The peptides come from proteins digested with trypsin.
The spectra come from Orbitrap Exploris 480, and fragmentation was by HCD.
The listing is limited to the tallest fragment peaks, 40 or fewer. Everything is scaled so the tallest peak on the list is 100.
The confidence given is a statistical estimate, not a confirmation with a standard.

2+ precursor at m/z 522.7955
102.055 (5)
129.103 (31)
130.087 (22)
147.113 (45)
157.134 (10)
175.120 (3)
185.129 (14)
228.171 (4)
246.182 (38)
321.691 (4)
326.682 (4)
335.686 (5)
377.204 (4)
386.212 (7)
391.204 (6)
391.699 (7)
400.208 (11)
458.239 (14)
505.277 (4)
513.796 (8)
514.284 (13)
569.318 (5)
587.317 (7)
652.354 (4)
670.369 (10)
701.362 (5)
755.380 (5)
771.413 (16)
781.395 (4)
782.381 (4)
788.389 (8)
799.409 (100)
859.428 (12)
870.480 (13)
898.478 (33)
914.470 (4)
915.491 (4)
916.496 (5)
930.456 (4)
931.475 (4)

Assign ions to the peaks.
immonium E at 102.055 | y1-18 at 129.103 | y1-17 at 130.087 | y1 at 147.113 | y2-18 at 228.171 | y2 at 246.182 | b6-18(2+) at 326.682 | b6(2+) at 335.686 | b7-18(2+) at 391.204 | b7-17(2+) at 391.699 | b7(2+) at 400.208 | parent-17(2+) at 514.284 | b5 at 569.318 | b6-18 at 652.354 | b6 at 670.369 | a7 at 771.413 | b7-18 at 781.395 | b7-17 at 782.381 | b7 at 799.409 | a8 at 870.480 | b8 at 898.478 | y8-17 at 914.470

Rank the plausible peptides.
LGRQNTEVK
ID confidence: 0.99
Likely also present: LAASNGPTQGK/2 at m/z 522.28, with b2 at 185.129 | y6 at 587.317 | y7 at 701.362 | y8 at 788.389 | y9 at 859.428